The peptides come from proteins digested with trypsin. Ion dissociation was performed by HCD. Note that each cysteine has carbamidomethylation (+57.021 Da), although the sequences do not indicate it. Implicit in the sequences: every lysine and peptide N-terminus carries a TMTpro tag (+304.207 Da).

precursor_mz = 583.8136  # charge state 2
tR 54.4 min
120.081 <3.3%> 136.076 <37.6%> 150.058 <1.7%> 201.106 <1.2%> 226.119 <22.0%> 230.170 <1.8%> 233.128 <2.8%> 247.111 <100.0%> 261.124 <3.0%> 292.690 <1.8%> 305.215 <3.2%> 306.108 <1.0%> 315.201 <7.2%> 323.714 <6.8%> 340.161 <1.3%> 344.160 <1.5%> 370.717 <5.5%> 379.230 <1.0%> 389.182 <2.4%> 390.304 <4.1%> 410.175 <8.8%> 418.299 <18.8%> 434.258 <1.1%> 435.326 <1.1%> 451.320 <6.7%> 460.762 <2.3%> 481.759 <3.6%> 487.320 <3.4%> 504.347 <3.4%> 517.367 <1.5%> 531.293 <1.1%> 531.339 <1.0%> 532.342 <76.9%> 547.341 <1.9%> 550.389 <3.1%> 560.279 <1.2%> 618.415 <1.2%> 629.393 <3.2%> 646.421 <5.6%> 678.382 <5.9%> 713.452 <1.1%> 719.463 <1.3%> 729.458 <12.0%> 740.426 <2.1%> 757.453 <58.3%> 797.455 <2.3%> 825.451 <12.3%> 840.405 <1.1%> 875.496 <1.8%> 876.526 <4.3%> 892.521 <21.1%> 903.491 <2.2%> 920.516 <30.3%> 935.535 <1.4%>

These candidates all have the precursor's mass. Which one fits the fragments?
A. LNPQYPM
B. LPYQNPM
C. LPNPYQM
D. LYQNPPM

The peptide is LNPQYPM (A).

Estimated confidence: almost certain
Assignments:
m/z 150.058: y1
m/z 247.111: y2
m/z 410.175: y3
m/z 418.299: b1
m/z 532.342: b2
m/z 629.393: b3
m/z 757.453: b4
m/z 920.516: b5
m/z 740.426: b4-NH3
m/z 903.491: b5-NH3
m/z 390.304: a1
m/z 504.347: a2
m/z 729.458: a4
m/z 892.521: a5
m/z 226.119: int. PQ
m/z 233.128: int. YP-CO
m/z 261.124: int. YP
m/z 340.161: int. NPQ
m/z 389.182: int. PQY
m/z 136.076: immonium Y
m/z 305.215: intact tag